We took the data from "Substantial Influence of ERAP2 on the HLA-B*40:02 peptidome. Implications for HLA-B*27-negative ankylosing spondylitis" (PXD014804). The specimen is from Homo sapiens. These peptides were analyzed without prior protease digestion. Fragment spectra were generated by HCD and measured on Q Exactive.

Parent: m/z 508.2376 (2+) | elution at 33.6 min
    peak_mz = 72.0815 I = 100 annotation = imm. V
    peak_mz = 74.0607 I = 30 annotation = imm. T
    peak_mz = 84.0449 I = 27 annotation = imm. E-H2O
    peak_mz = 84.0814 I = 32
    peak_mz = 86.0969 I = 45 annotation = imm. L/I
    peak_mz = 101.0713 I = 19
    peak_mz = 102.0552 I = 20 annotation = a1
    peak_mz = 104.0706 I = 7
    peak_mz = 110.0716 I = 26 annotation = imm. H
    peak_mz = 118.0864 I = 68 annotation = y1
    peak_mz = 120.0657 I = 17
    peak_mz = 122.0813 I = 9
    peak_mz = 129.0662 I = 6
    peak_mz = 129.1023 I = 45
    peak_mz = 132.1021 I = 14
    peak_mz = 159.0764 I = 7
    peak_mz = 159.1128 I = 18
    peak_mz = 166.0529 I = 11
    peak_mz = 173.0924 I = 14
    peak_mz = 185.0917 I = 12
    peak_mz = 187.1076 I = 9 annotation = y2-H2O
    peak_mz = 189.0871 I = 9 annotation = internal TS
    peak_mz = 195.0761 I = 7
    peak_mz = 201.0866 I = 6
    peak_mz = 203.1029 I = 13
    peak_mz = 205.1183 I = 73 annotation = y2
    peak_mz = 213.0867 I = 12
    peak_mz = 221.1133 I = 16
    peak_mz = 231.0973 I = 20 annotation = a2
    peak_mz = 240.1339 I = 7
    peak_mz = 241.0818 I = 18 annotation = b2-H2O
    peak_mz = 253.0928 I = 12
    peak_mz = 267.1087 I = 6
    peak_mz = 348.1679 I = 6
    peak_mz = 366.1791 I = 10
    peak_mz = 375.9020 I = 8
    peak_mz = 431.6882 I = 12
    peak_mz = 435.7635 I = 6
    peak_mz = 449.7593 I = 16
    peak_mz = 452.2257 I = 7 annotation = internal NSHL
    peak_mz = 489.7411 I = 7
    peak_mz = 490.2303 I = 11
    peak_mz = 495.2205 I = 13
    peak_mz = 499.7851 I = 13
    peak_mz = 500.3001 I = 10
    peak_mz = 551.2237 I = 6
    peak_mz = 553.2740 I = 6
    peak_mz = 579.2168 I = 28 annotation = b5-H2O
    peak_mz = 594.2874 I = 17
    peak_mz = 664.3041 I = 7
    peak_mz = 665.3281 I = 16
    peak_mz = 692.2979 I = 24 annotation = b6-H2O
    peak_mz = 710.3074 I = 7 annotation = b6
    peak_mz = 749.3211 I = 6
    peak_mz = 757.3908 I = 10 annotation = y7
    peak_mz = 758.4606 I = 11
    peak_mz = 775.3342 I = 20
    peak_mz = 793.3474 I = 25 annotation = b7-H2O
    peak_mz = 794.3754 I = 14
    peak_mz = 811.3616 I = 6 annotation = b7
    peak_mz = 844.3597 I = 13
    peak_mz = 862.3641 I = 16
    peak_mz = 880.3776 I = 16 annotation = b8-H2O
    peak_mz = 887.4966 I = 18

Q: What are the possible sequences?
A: EENSHLTSV
Certainty: confident
Runners-up: nothing close

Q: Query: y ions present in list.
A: y1, y2 and y7.

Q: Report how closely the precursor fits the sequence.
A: m/z calculated: 508.2382. Resulting error: -1.1 ppm.

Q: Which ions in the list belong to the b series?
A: b6 and b7.

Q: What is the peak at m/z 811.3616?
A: Ion: b7. m/z: 811.3616. Corresponds to the first 7 residues (EENSHLT), charge 1+.